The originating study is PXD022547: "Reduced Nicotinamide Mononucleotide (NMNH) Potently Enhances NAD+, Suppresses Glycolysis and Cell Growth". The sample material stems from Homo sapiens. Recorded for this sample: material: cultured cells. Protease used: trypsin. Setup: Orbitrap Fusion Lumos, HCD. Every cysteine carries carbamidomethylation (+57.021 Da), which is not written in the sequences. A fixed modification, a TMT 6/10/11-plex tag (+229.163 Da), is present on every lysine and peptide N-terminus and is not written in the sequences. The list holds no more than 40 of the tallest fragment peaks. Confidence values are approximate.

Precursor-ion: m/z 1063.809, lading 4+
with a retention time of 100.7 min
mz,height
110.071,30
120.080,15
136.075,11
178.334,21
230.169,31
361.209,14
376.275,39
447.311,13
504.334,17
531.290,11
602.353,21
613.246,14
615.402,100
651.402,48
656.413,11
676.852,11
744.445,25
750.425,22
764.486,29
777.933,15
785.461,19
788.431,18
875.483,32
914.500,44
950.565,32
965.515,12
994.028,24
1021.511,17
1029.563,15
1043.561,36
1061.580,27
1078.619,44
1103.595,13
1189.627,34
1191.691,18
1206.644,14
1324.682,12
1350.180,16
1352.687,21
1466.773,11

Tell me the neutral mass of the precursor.
4251.207 Da. Working: subtract the proton mass 1.00728 from the m/z, then multiply by 4.

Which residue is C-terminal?
The residue is lysine (K).

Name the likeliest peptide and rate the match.
MLQWPKEQPFGEGVPLDGDDPEHIQWIFQK
Confidence: 99%
Lower-ranked matches: none

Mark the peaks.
{"376.275": "y1", "504.334": "y2", "651.402": "y3", "764.486": "y4", "950.565": "y5", "1078.619": "y6", "777.933": "y10(2+)", "361.209": "b1", "602.353": "b3", "788.431": "b4", "750.425": "b8(2+)", "965.515": "b12(2+)", "994.028": "b13(2+)", "1043.561": "b14(2+)", "613.246": "internal PLDGDD", "110.071": "immonium H", "120.080": "immonium F", "230.169": "tag ion"}